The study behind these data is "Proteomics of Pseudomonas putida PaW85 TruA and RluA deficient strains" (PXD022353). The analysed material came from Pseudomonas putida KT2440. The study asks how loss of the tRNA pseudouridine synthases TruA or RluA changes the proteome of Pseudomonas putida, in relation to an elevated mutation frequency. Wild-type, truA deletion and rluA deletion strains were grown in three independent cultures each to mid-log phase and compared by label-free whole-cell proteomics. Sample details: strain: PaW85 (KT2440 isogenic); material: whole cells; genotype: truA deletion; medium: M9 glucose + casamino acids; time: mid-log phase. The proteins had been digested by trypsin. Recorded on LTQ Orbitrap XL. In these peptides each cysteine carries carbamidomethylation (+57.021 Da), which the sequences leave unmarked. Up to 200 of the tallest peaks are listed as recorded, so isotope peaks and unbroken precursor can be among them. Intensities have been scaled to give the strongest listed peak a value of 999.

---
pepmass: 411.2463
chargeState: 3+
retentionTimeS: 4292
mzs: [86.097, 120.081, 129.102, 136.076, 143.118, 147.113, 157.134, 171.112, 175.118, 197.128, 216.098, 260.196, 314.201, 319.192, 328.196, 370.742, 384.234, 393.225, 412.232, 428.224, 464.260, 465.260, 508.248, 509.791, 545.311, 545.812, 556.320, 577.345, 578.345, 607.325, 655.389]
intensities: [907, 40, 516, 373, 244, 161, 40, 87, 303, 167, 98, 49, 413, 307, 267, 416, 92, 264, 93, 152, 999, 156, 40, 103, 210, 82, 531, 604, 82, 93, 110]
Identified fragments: 175.118 [y1], 393.225 [y3], 464.260 [y4], 577.345 [y5], 428.224 [b4], 556.320 [b5], 655.389 [b6], 328.196 [b6^2], 120.081 [b2-NH3^2], 319.192 [b6-H2O^2], 86.097 [L/I immonium], 465.260 [y4 M+1], 578.345 [y5 M+1]
Ranking:
1. VRGDKVIAFAR [0.99]
Modified residues: none | Calculated mass: 1230.7197 Da | Error: -2.1 ppm | Explained intensity: 59% | Cleavages seen: 6 of 10 | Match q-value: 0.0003 | Taxon: Pseudomonas putida | Precursor neutral mass: 1230.717 Da